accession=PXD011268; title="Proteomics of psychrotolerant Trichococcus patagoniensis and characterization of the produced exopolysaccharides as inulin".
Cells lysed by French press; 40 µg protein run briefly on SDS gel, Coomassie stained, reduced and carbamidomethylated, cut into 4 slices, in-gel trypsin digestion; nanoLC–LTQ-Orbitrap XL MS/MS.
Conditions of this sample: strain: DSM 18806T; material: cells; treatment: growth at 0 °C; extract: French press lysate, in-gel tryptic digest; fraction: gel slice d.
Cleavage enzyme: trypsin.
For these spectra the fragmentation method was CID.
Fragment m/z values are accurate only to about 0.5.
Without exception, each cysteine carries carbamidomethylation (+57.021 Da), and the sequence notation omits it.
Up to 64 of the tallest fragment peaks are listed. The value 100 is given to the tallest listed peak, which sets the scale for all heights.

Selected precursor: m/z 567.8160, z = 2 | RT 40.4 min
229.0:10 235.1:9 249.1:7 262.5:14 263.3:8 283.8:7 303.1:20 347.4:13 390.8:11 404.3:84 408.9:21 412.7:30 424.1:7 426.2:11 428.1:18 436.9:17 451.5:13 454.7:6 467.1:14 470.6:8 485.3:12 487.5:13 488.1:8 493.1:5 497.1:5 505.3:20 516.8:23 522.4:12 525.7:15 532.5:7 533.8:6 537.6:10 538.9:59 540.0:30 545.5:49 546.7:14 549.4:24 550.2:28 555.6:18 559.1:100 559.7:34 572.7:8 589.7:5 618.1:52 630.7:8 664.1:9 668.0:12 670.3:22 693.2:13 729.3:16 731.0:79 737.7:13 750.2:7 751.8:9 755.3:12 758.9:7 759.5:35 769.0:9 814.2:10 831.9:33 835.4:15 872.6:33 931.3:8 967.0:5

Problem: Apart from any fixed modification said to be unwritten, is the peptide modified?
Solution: None to report.

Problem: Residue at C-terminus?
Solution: Residue: arginine (R).

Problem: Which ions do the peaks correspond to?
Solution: 303.1 y2+ | 404.3 y3+ | 759.5 y6+ | 872.6 y7+ | 436.9 y7++ | 505.3 b4+ | 618.1 b5+ | 235.1 a2+ | 559.1 precursor-H2O++ | 559.7 precursor-NH3++

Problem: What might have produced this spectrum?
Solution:
  FDIELLTQR	99%

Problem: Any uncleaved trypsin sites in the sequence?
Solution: None present.

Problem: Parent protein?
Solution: Dienelactone hydrolase family protein (C8U37_1053, A0A2T5IMT1), residues 78 to 86.